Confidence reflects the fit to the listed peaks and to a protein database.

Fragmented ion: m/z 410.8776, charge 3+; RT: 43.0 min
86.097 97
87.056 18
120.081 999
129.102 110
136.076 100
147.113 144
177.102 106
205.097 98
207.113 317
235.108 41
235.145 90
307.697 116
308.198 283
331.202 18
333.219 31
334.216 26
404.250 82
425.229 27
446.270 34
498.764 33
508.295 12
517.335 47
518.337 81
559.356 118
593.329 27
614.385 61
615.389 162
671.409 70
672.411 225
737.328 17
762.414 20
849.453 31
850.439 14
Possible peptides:
  SFFSDKQMIK | very likely, 90%
Mass error: -0.4 ppm
Backbone bonds with an ion: 4 of 9
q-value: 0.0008
Neutral mass: 1229.611 Da
Residues the ladder does not order: S1-F2, D5-I9
What each peak is: 120.08 -> imm F, 207.11 -> a2, 147.11 -> y1, 129.10 -> y1-H2O, 86.10 -> imm L/I, 235.11 -> b2, 498.76 -> y8++, 849.45 -> y7, 425.23 -> y7++, 762.41 -> y6

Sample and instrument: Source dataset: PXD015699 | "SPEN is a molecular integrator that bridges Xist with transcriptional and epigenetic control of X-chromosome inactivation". The sample derives from Mus musculus. Recorded for this sample: material: nuclear extract; extract: GFP-trap immunoprecipitate. Digestion was done with trypsin. Setup: Q Exactive HF-X, HCD.